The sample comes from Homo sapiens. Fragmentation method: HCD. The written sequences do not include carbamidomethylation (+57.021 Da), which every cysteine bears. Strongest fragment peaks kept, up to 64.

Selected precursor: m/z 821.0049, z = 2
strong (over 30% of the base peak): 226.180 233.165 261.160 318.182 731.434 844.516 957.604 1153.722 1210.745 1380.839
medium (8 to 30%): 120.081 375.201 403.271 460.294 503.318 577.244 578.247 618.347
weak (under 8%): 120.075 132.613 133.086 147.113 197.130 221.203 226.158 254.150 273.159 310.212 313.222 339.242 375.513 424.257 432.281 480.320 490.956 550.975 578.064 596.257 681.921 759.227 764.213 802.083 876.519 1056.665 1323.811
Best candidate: IFGLGPVLLLDATALK
Match confidence: high
Other candidates: n/a
Modified residues: none
Elemental formula: C79H133N17O20
Precursor mass error: +2.4 ppm
Organism: Homo sapiens
Observed mass: 1639.995 Da
Assigned peaks: [(147.113, "y1"), (432.281, "y4"), (503.318, "y5"), (618.347, "y6"), (731.434, "y7"), (844.516, "y8"), (957.604, "y9"), (1056.665, "y10"), (1153.722, "y11"), (1210.745, "y12"), (1323.811, "y13"), (1380.839, "y14"), (261.160, "b2"), (318.182, "b3"), (313.222, "y3-18"), (681.921, "y14-18(2+)"), (233.165, "a2"), (197.130, "internal PV"), (254.150, "internal GPV"), (310.212, "internal PVL"), (375.201, "internal FGLG"), (120.081, "imm. F")]